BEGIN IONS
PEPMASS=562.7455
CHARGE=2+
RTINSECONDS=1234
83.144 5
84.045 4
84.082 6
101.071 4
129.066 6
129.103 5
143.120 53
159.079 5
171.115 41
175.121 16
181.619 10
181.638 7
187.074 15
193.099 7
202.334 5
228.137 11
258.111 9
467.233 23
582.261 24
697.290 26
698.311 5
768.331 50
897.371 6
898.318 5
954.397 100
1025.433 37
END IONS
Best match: VAGEADDYER [99%]
PTMs: none; Formula: C46H69N13O20; Mass error: -1.5 ppm; Matched intensity: 89%; Backbone bonds with an ion: 8 of 9; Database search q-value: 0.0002; Residues whose order the peaks leave open: Y8-E9
Labelled peaks:
- 954.397: y8
- 143.120: a2
- 768.331: y6
- 171.115: b2
- 1025.433: y9
- 697.290: y5
- 582.261: y4
- 467.233: y3
- 175.121: y1
- 187.074: int(GE)
- 228.137: b3
- 258.111: int(AGE)
- 897.371: y7
- 129.066: int(AG)
- 159.079: int(GE-28)
- 101.071: int(AG-28)
- 84.045: Imm-E-18

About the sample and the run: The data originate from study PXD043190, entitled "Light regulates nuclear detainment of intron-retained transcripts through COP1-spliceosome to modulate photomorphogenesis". In terms of species, the sample is from Arabidopsis thaliana. Experimental condition: genotype: DCS3 overexpression (HA tag); treatment: immunoprecipitation bait DCS3 (HA tag). The proteins were cleaved with trypsin. The instrument in this experiment was Orbitrap Fusion; ions were fragmented by HCD.